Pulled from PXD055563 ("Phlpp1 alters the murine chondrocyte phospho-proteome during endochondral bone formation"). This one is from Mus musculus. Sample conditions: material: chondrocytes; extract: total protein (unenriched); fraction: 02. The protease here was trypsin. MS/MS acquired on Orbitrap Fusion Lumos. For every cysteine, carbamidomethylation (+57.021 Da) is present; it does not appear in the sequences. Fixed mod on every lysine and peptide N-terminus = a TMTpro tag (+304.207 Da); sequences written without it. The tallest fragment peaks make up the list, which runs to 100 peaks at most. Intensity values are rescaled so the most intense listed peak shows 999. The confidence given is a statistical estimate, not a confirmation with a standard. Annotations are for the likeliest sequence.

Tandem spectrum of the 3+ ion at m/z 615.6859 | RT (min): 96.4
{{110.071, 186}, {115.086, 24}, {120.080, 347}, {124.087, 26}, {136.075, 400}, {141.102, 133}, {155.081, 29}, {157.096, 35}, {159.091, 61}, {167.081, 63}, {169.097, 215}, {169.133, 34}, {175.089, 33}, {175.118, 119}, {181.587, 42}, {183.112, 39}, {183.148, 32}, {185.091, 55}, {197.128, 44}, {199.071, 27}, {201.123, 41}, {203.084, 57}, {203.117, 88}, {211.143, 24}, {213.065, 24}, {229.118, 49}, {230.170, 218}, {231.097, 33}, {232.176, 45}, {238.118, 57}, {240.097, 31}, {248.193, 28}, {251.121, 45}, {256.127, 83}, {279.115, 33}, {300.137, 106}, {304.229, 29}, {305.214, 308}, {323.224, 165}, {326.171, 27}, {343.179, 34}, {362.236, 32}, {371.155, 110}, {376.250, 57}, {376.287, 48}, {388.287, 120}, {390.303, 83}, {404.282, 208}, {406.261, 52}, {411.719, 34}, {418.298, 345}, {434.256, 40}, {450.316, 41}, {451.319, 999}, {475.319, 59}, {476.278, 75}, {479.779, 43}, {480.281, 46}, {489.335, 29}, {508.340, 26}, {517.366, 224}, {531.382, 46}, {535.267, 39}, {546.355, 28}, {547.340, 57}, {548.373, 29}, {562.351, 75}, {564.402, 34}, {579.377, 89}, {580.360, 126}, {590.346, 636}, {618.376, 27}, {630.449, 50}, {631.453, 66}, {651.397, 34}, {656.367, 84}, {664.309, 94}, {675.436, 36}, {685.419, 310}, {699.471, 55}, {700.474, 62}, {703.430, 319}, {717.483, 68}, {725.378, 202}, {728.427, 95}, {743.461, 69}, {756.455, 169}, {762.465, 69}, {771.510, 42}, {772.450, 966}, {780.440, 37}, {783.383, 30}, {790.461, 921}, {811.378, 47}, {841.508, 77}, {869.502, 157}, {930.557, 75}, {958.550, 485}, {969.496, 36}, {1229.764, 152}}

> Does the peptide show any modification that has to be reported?
Modifications to report: none.

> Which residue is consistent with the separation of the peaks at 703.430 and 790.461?
It works out to 87.031, which fits serine (S) (residue mass 87.032).

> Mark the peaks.
451.319 y_1; 685.419 y_3; 756.455 y_4; 418.298 b_1; 475.319 b_2; 590.346 b_3; 703.430 b_4; 790.461 b_5; 958.550 b_7; 772.450 b_5-H2O; 869.502 b_6-H2O; 390.303 a_1; 562.351 a_3; 675.436 a_4; 762.465 a_5; 930.557 a_7; 141.102 int PA-CO; 157.096 int SP-CO; 167.081 int SP-H2O; 169.097 int PA; 175.089 int AM-CO; 183.112 int LS-H2O; 185.091 int SP; 201.123 int LS; 203.084 int AM; 229.118 int DL; 238.118 int SPA-H2O; 256.127 int SPA; 300.137 int PAM; 136.075 imm. Y; 305.214 whole tag

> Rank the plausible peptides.
LGDLSPAMAAYK
P(correct): 99%
Also possible: -
Probably co-isolated: AFSDPFVEAEK (3+, m/z 616.67): 580.360 y_2; 651.397 y_3; 725.378 b_4; 780.440 y_4; 969.496 b_6